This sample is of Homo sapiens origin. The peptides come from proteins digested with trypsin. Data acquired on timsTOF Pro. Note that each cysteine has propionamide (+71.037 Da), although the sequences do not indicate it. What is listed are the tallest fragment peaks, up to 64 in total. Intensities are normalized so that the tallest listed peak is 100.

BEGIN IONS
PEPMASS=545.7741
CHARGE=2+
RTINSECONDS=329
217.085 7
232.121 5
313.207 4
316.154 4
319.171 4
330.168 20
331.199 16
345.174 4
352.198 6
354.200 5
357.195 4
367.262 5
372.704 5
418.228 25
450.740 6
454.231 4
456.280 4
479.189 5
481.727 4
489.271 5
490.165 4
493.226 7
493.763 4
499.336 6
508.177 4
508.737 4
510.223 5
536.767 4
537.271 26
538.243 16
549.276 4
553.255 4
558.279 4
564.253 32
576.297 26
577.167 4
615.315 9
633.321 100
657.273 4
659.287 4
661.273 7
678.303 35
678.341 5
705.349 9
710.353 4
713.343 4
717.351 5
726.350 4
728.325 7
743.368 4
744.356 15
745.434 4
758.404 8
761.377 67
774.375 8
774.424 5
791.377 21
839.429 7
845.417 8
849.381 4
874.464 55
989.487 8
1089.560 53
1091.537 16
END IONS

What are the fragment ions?
- y3, 331.199
- y4, 418.228
- y5, 489.271
- y6, 576.297
- y7, 633.321
- y8, 761.377
- y9, 874.464
- y10, 989.487
- b2, 217.085
- b3, 330.168
- y6-H2O, 558.279
- y7-H2O, 615.315
- y8-H2O, 743.368
- y8-NH3, 744.356
- precursor-H2O 2+, 536.767

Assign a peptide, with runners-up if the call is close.
TDLQGSASPSK
Est. probability: 99%

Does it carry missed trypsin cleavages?
Missed sites: 0.

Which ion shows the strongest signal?
The ion y7 accounts for m/z 633.321: the last 7 residues (GSASPSK), charge 1+.

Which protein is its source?
Phosphofurin acidic cluster sorting protein 1 (PACS1, Q6VY07), residues 488 to 498.